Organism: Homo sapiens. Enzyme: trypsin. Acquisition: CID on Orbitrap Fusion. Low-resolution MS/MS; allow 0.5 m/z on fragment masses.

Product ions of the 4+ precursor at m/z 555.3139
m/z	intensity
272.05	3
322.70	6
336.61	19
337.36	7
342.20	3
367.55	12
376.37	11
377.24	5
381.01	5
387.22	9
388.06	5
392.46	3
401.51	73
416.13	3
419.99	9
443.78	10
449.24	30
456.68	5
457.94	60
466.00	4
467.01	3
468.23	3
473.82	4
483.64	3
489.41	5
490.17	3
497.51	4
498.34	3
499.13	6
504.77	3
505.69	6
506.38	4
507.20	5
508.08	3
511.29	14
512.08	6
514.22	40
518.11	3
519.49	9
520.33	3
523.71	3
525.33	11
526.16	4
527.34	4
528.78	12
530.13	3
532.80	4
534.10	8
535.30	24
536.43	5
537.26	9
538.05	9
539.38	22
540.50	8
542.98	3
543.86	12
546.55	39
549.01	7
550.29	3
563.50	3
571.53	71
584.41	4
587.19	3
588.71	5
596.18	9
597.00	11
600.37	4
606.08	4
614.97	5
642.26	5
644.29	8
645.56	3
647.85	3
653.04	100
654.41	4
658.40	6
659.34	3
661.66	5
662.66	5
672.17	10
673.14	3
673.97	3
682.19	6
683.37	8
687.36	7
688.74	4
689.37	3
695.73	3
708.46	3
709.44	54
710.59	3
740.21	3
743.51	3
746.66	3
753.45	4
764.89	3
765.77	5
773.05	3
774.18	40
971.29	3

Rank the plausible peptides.
1. [+229.1629]-ASFHELYNMYK[+229.1629]K[+229.1629] | 99%

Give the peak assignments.
b4^2 336.61 | y2^2 367.55 | y1 376.37 | b5^2 401.51 | b6^2 457.94 | y4^2 514.22 | b3 535.30 | b3 M+1 536.43 | b7^2 539.38 | y5^2 571.53 | b8^2 596.18 | y6^2 653.04 | b4 672.17 | b4 M+1 673.14 | y7^2 709.44 | y8^2 774.18

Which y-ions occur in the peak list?
y1, y2, y4, y5, y6, y7 and y8.

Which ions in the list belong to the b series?
b3, b4, b5, b6, b7 and b8.

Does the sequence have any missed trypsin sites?
1, on the C-terminal side of K11.